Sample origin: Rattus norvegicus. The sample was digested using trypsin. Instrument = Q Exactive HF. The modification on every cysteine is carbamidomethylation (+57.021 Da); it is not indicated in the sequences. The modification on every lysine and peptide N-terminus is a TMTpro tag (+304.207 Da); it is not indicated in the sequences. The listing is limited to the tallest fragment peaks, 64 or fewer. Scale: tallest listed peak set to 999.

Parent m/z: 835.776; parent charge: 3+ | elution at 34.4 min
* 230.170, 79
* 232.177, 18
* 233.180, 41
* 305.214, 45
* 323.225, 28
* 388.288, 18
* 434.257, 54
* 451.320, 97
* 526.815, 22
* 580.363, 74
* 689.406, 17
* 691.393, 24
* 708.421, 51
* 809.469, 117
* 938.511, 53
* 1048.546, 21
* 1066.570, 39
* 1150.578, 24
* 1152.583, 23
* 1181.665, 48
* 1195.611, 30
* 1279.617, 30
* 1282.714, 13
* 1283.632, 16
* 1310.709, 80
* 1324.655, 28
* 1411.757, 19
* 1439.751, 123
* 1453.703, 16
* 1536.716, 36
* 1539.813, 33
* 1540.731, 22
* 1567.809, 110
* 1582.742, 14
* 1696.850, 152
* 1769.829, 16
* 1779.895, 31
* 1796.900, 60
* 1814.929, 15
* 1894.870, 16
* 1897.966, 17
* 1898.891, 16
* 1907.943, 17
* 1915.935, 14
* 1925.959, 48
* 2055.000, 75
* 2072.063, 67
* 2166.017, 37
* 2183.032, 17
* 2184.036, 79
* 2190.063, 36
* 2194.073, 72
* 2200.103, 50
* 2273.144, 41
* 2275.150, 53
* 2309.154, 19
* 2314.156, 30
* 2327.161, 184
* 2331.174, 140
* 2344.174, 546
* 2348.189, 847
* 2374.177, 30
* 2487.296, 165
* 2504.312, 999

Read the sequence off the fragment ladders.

With m/z 835.776 and charge 3+, the precursor has a neutral mass of 2504.306 Da.

The y ladder begins at 19.018 (water plus a proton) and is read from the C-terminus:
y1 451.320: +432.302 = K(+304.21)
y2 580.363: +129.043 = E
y3 708.421: +128.058 = Q
y4 809.469: +101.048 = T
y5 938.511: +129.042 = E
y6 1066.570: +128.059 = Q
y7 1195.611: +129.041 = E
y8 1324.655: +129.044 = E
y9 1453.703: +129.048 = E
y10 1582.742: +129.039 = E
y12 2072.063: +489.321 = a mass that would fit G + K(+304.21)
Mass difference, last y ion to MH+: 433.25 = E with the terminal +304.21

b-ion ladder, read starting at the N-terminus, from a single proton (1.007):
b1 434.257: +433.250 = E with the terminal +304.21
b? 1181.665: +747.408 = a gap, left open
b? 1310.709: +129.044 = E
b? 1439.751: +129.042 = E
b? 1567.809: +128.058 = Q
b? 1696.850: +129.041 = E
b? 1925.959: +229.109 = a mass that would fit Q + T
b? 2055.000: +129.041 = E
MH+ less water exceeds the last b ion by 432.30, corresponding to K(+304.21)

Partial sequence: E(489.321 Da)EEEEQETQEK.

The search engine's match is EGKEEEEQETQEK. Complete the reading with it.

GK(tmtpro) weighs 489.324, for the gap of 489.321.
Total: 2504.306 Da calculated, 2504.306 Da from the precursor.

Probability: 99%
Peak assignments:
* 305.214 = whole tag
* 434.257 = b1
* 451.320 = y1
* 526.815 = b4(2+)
* 580.363 = y2
* 691.393 = y3-NH3
* 708.421 = y3
* 809.469 = y4
* 938.511 = y5
* 1066.570 = y6
* 1181.665 = b5
* 1195.611 = y7
* 1282.714 = a6
* 1310.709 = b6
* 1324.655 = y8
* 1411.757 = a7
* 1439.751 = b7
* 1453.703 = y9
* 1539.813 = a8
* 1567.809 = b8
* 1582.742 = y10
* 1696.850 = b9
* 1779.895 = b10-H2O
* 1897.966 = a11
* 1907.943 = b11-H2O
* 1925.959 = b11
* 2055.000 = b12
* 2072.063 = y12